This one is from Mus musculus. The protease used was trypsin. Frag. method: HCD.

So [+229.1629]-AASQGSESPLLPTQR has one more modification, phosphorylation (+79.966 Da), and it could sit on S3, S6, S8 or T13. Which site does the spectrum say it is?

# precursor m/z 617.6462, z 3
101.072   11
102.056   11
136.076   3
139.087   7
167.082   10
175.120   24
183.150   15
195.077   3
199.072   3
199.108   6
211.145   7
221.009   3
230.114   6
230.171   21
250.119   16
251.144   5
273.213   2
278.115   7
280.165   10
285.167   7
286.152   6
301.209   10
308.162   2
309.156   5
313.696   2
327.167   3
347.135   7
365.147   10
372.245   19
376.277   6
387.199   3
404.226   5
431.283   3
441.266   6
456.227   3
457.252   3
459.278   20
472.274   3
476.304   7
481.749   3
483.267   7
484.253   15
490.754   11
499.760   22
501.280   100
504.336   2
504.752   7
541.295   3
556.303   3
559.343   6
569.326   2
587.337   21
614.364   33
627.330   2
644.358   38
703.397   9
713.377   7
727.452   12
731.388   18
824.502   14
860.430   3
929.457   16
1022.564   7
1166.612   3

The fragment evidence, b6 at 731.388 and b7 at 860.430, agrees with S8 but not with S6. Supporting ion data: b3 at 459.278, b4 at 587.337 and b5 at 644.358. Fit: S8, not S3. Putting the modification on S8 matches y4 at 501.280, y5 at 614.364 and y7 at 824.502; putting it on T13 does not. The site of modification is S8; the peptide is [+229.1629]-AASQGSES[+79.9663]PLLPTQR.

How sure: confident
Peak labels:
| m/z | ion |
|---|---|
| 101.072 | immonium Q |
| 102.056 | immonium E |
| 175.120 | y1 |
| 183.150 | int PL-28 |
| 199.108 | int PT |
| 211.145 | int PL |
| 230.114 | int TQ |
| 230.171 | whole tag |
| 251.144 | y4^2 |
| 273.213 | a1 |
| 285.167 | y2-18 |
| 286.152 | y2-17 |
| 301.209 | b1 |
| 309.156 | int PTQ-18 |
| 327.167 | int PTQ |
| 372.245 | b2 |
| 387.199 | y3-17 |
| 404.226 | y3 |
| 431.283 | a3 |
| 441.266 | b3-18 |
| 459.278 | b3 |
| 483.267 | y4-18 |
| 484.253 | y4-17 |
| 501.280 | y4 |
| 559.343 | a4 |
| 569.326 | b4-18 |
| 587.337 | b4 |
| 614.364 | y5 |
| 627.330 | b5-17 |
| 644.358 | b5 |
| 703.397 | a6 |
| 713.377 | b6-18 |
| 727.452 | y6 |
| 731.388 | b6 |
| 824.502 | y7 |
| 860.430 | b7 |
| 929.457 | b8-98 |
| 1022.564 | y9-98 |
| 1166.612 | y11-98 |